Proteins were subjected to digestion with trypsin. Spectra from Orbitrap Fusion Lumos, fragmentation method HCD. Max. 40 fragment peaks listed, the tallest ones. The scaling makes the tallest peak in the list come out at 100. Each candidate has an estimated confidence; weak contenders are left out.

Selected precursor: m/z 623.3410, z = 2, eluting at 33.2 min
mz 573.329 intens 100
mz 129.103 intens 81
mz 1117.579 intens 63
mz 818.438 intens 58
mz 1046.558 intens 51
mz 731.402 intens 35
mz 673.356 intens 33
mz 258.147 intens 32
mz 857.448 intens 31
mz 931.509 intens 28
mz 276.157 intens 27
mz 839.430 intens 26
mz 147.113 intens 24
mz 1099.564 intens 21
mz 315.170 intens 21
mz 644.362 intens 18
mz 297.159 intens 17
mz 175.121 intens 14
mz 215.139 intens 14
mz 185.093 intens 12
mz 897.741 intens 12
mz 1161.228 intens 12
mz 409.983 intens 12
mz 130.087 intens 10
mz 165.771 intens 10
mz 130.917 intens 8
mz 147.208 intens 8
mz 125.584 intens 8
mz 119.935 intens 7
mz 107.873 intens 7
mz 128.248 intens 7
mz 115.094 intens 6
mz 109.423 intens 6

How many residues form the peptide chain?
Peptide length = 12 residues.

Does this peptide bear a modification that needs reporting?
The answer is no.

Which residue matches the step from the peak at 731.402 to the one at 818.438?
The spacing comes out at 87.036. That corresponds to serine (S), residue mass 87.032.

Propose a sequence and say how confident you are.
KADLSSAPSIEK
Probability correct: 99%

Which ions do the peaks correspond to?
147.113 (y1), 276.157 (y2), 573.329 (y5), 644.362 (y6), 731.402 (y7), 818.438 (y8), 931.509 (y9), 1046.558 (y10), 1117.579 (y11), 315.170 (b3), 673.356 (b7), 857.448 (b9), 1099.564 (b11), 129.103 (y1-H2O), 130.087 (y1-NH3), 258.147 (y2-H2O), 297.159 (b3-H2O), 839.430 (b9-H2O), 185.093 (internal PS)

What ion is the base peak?
The peak at m/z 573.329 is assigned to y5, which represents the last 5 residues (PSIEK), charge 1+.

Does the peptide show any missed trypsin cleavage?
1; cleavage was missed after K1.

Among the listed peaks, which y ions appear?
y1, y2, y5, y6, y7, y8, y9, y10 and y11.

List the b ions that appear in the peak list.
b3, b7, b9 and b11.